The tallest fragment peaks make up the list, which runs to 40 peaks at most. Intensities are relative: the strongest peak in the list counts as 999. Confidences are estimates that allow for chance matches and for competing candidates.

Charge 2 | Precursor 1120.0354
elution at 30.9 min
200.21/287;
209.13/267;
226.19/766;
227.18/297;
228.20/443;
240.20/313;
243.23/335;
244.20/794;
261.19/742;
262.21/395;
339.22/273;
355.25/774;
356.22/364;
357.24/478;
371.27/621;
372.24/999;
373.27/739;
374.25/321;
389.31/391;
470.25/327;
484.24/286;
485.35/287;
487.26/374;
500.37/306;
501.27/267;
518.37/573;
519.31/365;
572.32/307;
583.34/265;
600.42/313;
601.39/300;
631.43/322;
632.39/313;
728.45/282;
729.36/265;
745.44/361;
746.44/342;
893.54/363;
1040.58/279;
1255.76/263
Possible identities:
* DKENLQEQSQFFNLEQNK [99%]
Modified residues: none
Monoisotopic mass: 2238.0553 Da
Mass error: +0.4 ppm
Explained intensity: 44%
Bonds covered: 9 of 17
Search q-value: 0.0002
Neutral mass: 2238.056 Da
Order taken from the database: D1-K2, E3-N4, E7-F12, N17-K18
Peak identities:
m/z 226.19: b2-18
m/z 243.23: y2-18
m/z 244.20: b2
m/z 261.19: y2
m/z 355.25: b3-18
m/z 371.27: y3-18
m/z 389.31: y3
m/z 470.25: b4-17
m/z 487.26: b4
m/z 518.37: y4
m/z 583.34: b5-17
m/z 600.42: b5
m/z 631.43: y5
m/z 728.45: b6
m/z 745.44: y6

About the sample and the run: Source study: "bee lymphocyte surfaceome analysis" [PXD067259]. The sample was prepared from Apis mellifera. The proteins had been digested by trypsin. Tandem mass spectra were obtained on Orbitrap Exploris 240 by means of HCD fragmentation. Fragments were measured at unit resolution, so match them within 0.5 m/z.